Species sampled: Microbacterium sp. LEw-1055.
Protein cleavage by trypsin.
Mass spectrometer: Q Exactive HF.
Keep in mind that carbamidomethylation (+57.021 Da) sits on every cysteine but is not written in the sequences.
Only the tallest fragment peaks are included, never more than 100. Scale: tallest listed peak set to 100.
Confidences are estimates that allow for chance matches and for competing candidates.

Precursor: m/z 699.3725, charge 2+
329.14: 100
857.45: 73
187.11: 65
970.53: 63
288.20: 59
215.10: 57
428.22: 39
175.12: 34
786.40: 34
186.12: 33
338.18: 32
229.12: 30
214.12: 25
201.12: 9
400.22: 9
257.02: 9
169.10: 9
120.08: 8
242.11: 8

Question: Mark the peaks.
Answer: 175.12 -> y1 +R, 288.20 -> y2 +I, 786.40 -> y7, 857.45 -> y8 +A, 970.53 -> y9 +I, 215.10 -> b2 +DV, 329.14 -> b3 +N, 428.22 -> b4 +V, 187.11 -> a2, 400.22 -> a4, 169.10 -> internal PA, 186.12 -> internal VN-28, 201.12 -> internal DI-28, 214.12 -> internal VN, 229.12 -> internal DI

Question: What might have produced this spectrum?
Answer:
* DVNVIASPAQDIR 0.99

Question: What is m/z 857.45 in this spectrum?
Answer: It is y8 at m/z 857.45: the last 8 residues (ASPAQDIR), charge 1+.

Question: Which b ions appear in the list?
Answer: b2, b3 and b4.